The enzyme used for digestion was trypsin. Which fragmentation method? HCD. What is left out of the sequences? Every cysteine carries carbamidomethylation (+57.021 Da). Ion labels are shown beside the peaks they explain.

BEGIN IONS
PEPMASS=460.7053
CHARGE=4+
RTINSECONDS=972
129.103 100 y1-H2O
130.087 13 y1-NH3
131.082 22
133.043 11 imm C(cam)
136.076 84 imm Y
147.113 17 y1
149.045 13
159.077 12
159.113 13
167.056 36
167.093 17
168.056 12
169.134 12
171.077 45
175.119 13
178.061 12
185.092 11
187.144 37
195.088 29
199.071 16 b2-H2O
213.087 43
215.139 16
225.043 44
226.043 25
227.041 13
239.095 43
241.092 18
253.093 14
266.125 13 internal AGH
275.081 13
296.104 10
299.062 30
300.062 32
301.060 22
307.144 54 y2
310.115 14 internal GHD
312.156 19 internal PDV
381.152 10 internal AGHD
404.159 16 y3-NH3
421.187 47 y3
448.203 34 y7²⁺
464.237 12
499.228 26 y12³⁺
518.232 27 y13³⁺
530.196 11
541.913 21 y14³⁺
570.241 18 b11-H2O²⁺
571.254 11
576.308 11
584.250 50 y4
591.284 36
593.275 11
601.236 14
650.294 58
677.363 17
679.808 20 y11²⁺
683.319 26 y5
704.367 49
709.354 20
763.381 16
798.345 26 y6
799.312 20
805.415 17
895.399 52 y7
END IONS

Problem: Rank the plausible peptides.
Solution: ESAGHDGYKPDVYNCK
Conf.: 0.99